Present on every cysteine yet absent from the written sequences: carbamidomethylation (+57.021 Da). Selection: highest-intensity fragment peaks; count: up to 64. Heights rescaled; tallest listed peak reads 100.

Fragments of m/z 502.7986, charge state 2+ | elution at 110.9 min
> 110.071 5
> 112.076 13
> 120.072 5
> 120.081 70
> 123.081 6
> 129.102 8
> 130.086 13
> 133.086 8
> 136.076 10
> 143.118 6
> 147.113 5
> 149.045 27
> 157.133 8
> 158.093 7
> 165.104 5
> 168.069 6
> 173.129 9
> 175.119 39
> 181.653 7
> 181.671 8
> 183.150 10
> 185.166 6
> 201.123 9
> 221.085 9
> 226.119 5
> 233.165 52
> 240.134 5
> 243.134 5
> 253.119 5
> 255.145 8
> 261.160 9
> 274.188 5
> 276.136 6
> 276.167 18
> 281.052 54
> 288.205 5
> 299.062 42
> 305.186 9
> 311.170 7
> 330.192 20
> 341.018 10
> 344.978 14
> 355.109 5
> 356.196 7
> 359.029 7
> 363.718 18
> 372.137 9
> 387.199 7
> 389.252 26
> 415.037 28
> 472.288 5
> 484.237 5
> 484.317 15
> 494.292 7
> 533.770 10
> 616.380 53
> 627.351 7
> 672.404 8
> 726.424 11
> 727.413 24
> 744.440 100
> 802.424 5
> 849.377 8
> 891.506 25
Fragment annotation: 120.081 -> imm F, 158.093 -> y1-NH3+, 175.119 -> y1+, 233.165 -> a2+, 261.160 -> b2+, 276.136 -> int FQ, 276.167 -> y2+, 356.196 -> int QNI, 363.718 -> y6-H2O++, 389.252 -> y3+, 616.380 -> y5+, 726.424 -> y6-H2O+, 727.413 -> y6-NH3+, 744.440 -> y6+, 891.506 -> y7+
Best hit: LFQNILTR
How sure: very strong
Mods: none
Precursor error: +1.2 ppm
Share of listed intensity explained: 48%
Cleavages seen: 6 of 7
Protein: Uncharacterised methyltransferase Rv1498c (Rv1498c, P9WLW9)
Location: 8-15
Organism: Mycobacterium tuberculosis
Order not shown by the fragments: N4-I5

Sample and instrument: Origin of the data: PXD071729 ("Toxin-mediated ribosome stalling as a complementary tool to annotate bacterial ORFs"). Species: Mycobacterium tuberculosis H37Rv. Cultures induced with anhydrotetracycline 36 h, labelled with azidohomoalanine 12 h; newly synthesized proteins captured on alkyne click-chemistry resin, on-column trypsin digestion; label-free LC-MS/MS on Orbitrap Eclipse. The proteins underwent trypsin digestion. The experiment used Orbitrap Eclipse as its mass spectrometer.